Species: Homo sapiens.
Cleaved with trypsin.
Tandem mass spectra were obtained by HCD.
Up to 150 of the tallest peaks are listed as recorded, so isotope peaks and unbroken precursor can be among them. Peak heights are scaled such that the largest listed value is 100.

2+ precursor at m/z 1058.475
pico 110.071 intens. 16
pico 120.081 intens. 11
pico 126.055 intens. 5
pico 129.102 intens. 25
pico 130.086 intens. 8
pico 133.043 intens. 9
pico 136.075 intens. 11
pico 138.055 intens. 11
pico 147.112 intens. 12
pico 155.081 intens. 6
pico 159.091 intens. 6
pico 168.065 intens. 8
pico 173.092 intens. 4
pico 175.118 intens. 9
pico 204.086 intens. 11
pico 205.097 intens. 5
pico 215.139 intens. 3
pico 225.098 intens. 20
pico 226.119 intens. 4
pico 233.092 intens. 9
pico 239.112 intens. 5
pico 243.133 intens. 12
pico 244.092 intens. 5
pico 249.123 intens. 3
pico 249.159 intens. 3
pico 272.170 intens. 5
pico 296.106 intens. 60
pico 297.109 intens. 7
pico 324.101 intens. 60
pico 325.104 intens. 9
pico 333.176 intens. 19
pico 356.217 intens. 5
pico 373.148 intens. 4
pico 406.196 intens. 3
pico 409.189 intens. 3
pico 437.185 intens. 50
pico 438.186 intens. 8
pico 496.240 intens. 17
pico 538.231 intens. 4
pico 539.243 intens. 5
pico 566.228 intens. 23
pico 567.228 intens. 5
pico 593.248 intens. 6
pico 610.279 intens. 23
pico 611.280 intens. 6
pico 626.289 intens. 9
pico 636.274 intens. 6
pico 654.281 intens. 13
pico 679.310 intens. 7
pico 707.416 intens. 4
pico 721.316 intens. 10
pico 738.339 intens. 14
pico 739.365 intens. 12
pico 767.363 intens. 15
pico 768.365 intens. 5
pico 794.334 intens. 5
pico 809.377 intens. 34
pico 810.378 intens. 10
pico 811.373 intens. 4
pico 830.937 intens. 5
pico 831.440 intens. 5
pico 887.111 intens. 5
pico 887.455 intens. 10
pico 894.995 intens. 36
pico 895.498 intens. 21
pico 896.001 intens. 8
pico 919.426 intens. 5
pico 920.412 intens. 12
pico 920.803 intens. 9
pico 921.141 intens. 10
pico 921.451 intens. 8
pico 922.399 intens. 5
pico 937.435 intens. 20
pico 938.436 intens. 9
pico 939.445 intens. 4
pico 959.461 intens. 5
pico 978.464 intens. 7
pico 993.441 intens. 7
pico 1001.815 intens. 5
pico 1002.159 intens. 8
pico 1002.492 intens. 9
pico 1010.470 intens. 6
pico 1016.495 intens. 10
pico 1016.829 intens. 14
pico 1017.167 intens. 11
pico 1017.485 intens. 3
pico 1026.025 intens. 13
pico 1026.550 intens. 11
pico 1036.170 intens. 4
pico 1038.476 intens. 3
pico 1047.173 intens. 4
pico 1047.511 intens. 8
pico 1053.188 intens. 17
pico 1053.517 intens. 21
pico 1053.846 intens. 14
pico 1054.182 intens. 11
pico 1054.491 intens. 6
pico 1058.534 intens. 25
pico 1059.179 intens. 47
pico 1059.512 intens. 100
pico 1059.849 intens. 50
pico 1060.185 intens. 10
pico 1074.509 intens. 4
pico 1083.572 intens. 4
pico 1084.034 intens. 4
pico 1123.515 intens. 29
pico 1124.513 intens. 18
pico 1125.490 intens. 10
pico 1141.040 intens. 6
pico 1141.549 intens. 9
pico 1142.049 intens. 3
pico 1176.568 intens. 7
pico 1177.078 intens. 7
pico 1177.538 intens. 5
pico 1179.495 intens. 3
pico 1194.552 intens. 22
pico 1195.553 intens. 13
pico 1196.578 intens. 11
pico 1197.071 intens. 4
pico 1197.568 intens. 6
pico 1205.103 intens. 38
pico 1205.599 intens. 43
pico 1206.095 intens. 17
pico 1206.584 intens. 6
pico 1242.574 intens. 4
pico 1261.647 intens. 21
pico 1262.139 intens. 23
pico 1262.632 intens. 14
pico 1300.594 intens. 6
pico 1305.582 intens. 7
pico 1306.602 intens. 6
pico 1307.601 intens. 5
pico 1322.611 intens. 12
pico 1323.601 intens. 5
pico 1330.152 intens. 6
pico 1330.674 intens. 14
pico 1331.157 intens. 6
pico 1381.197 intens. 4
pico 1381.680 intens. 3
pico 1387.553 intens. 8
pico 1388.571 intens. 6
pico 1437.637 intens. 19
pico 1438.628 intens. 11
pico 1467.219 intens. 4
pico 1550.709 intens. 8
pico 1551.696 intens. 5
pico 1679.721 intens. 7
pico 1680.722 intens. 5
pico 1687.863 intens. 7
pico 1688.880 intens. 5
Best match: C(cam)YLELDQAWQAQNYGEK, probability 99%
Modifications: carbamidomethylation on C1
Chemical formula: C93H134N24O31S
Calculated monoisotopic mass: 2114.9368 Da
Share of listed intensity explained: 37%
From protein: Outer dynein arm-docking complex subunit 4 (ODAD4, Q96NG3)
Species: Homo sapiens
Observed mass: 2114.935 Da
Order not shown by the fragments: G15-E16
Labelled peaks: y1 (147.112), y3 (333.176), y4 (496.240), y5 (610.279), y6 (738.339), y7 (809.377), y8 (937.435), y9 (1123.515), y10 (1194.552), y11 (1322.611), y12 (1437.637), y13 (1550.709), y16 2+ (978.464), b2 (324.101), b3 (437.185), b4 (566.228), b5 (679.310), b6 (794.334), b7 (922.399), b8 (993.441), y1-H2O (129.102), y1-NH3 (130.086), y6-NH3 (721.316), y8-H2O (919.426), y8-NH3 (920.412), y11-NH3 (1305.582), a1 (133.043), a2 (296.106), a3 (409.189), a4 (538.231), internal LE-CO (215.139), internal LE (243.133), internal DQ (244.092), internal LEL (356.217), internal YLE (406.196), Imm-Y (136.075), Imm-W (159.091), a2 M+1 (297.109), b2 M+1 (325.104), b3 M+1 (438.186), b4 M+1 (567.228), y5 M+1 (611.280), y7 M+1 (810.378), y8 M+1 (938.436), y8 M+2 (939.445), y9 M+1 (1124.513), y10 M+1 (1195.553)